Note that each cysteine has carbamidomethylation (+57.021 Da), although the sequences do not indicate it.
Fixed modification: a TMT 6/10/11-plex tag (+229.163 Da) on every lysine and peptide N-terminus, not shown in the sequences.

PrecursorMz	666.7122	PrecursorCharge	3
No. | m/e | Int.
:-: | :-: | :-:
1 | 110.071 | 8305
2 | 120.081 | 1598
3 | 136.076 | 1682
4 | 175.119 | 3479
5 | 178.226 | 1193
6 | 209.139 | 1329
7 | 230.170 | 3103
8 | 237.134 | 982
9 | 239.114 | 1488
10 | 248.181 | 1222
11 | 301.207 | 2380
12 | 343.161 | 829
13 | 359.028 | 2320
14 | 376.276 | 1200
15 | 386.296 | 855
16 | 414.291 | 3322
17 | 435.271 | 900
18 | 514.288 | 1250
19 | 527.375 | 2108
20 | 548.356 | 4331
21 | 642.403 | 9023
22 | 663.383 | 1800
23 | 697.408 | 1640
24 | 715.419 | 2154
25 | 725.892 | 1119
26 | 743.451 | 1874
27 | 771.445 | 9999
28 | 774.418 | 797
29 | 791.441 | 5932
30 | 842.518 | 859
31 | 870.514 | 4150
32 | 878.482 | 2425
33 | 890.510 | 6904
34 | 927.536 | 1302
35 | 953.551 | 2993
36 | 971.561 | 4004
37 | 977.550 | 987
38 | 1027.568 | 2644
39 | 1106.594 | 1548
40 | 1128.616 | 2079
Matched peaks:
175.119  y1 +R
435.271  y3 +FL
548.356  y4 +L
663.383  y5 +D
791.441  y6 +Q
890.510  y7 +V
1027.568  y8 +H
514.288  y8^2
1128.616  y9 +T
301.207  b1 +A
414.291  b2 +I
527.375  b3 +L
642.403  b4 +D
771.445  b5 +E
870.514  b6 +V
971.561  b7 +T
725.892  b11^2
774.418  y6-NH3
953.551  b7-H2O
386.296  a2
743.451  a5
842.518  a6
209.139  internal-HV-CO
237.134  internal-HV
239.114  internal-TH
343.161  internal-VQD
110.071  imm H
120.081  imm F
230.170  cleaved tag
Match: AILDEVTHVQDLFLR, probability 0.99
Chemical formula: C88[13C]4H149N22[15N]O26; Error: -0.0 ppm; Share of listed intensity explained: 84%; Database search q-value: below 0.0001; Species: Mus musculus; Neutral mass: 1997.115 Da; Residues whose order the peaks leave open: F13-L14

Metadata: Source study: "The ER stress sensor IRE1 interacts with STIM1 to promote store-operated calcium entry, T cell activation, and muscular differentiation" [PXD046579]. This sample is of Mus musculus origin. Sample conditions: strain: mouse embryonic fibroblasts; material: cells; medium: 25 mM glucose medium; extract: Fe-NTA phosphopeptide enrichment; mixed genotypes: IRE1 knockout and IRE1 knockout with IRE1-HA re-expression. Enzyme used for proteolysis: trypsin. Instrument: Orbitrap Fusion Lumos; fragmentation: HCD.